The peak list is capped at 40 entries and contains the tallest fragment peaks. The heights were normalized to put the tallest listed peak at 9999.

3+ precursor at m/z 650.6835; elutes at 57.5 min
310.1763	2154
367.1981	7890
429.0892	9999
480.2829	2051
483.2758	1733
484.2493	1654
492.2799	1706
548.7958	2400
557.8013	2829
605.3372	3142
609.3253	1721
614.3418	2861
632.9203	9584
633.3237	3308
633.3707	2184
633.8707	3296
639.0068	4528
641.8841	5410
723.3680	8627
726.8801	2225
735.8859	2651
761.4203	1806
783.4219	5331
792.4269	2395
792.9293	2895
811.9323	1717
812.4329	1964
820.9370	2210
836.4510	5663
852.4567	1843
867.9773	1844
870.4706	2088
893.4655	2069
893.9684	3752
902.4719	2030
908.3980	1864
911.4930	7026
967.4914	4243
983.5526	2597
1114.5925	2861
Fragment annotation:
y(2) +YK	310.1763
y(3) +G	367.1981
y(4) +L	480.2829
y(5) +E	609.3253
y(6) +N	723.3680
y(7) +L	836.4510
y(8) +M	967.4914
y(8)^2	484.2493
y(14)^2	761.4203
y(17)^2 +GGV	867.9773
y(18)^2 +S	911.4930
b(11)	870.4706
b(12) +L	983.5526
b(13) +M	1114.5925
b(11)-H2O	852.4567
Interpretation: GASGGVGTLAVLMLNELGYK, probability 0.99
Modifications: none | Formula: C86H144N22O27S | Calculated monoisotopic mass: 1949.0292 Da | Bond coverage: 11 of 19 | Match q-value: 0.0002

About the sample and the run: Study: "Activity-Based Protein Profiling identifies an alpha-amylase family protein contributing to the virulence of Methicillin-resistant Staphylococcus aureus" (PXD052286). Taxon: Staphylococcus aureus. Proteolysis: trypsin. Precursors were fragmented using CID; instrument: LTQ Orbitrap.